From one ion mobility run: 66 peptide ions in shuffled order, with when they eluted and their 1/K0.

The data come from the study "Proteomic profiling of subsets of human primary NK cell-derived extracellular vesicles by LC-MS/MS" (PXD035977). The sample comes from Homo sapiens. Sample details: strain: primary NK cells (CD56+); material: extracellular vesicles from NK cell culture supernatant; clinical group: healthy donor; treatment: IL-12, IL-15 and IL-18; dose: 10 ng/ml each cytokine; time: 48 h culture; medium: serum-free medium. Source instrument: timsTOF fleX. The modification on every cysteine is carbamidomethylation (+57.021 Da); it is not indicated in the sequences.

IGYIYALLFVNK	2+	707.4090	51.8	1.059
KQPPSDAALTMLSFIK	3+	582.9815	40.7	0.858
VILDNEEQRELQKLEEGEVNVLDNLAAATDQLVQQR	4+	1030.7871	60.8	1.222
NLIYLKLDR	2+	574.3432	27.5	0.937
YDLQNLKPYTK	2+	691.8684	19.7	1.014
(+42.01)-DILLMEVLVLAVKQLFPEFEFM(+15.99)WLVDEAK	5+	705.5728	54.5	0.956
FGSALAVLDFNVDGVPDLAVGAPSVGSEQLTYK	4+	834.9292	58.3	1.086
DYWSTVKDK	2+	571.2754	14.0	0.890
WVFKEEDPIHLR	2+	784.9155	26.6	1.067
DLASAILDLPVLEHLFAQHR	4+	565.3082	60.7	0.861
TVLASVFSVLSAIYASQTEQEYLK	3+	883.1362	65.3	1.148
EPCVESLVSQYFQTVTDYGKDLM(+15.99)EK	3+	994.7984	57.3	1.202
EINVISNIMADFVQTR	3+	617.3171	57.5	0.889
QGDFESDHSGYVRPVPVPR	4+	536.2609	18.8	0.901
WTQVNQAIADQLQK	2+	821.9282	27.4	1.076
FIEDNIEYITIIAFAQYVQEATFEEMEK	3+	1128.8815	66.1	1.259
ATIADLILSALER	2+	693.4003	63.0	1.063
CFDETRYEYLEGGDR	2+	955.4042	21.7	1.144
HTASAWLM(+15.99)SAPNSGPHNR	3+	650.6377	11.5	0.937
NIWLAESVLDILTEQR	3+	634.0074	62.0	0.921
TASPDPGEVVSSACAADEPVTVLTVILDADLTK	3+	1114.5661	63.8	1.259
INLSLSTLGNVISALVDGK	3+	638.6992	64.6	0.926
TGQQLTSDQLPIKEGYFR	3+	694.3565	27.9	0.965
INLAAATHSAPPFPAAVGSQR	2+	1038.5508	28.2	1.271
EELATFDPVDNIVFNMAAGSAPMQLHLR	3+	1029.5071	58.3	1.128
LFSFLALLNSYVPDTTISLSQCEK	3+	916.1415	63.8	1.175
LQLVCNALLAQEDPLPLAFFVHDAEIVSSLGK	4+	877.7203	64.0	1.144
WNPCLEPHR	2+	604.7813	13.6	0.862
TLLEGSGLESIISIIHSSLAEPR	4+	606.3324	59.9	0.911
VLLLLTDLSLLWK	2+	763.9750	64.4	1.120
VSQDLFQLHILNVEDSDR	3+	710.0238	40.6	0.903
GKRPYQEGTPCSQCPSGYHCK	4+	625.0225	8.0	0.897
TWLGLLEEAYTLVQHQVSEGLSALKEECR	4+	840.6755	65.3	1.059
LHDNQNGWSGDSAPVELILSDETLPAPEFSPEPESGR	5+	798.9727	54.1	1.020
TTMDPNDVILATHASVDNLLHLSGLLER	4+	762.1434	58.9	1.009
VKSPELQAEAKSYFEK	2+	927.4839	16.4	1.156
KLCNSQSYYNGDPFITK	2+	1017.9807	21.9	1.184
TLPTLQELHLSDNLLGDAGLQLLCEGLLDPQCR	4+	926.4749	61.4	1.144
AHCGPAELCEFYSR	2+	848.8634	20.6	1.099
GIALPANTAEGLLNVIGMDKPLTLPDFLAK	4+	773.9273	61.6	1.042
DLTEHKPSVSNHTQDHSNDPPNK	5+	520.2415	7.9	0.863
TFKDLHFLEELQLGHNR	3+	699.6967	32.0	0.975
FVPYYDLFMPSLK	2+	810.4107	53.6	1.094
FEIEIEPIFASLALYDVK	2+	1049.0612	62.3	1.223
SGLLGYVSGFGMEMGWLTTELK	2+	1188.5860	64.0	1.275
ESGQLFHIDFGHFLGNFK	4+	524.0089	48.3	0.860
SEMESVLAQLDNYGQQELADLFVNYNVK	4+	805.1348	64.4	1.037
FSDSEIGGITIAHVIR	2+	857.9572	33.0	1.186
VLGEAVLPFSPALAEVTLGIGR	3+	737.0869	60.1	1.034
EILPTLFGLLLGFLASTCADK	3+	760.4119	65.8	1.080
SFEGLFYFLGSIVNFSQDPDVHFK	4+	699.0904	65.2	0.949
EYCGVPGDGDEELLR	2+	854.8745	27.8	1.061
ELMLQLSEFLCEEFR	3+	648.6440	60.2	0.903
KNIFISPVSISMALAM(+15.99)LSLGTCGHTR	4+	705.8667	54.7	0.982
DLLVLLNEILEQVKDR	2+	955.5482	65.2	1.258
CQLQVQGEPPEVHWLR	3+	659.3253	29.3	0.931
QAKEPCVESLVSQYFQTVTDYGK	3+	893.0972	50.8	0.990
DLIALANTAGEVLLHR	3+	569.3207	54.1	0.857
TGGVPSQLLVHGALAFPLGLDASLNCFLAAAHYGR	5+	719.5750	60.1	1.011
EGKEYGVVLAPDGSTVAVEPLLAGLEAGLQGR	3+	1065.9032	57.1	1.110
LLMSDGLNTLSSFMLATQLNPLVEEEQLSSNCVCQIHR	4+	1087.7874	61.6	1.218
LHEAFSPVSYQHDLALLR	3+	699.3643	31.6	0.910
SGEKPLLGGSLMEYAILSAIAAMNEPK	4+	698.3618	62.6	1.006
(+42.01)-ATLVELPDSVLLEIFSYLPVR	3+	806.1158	66.2	1.068
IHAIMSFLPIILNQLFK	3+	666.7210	63.4	0.965
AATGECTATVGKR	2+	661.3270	7.2	0.970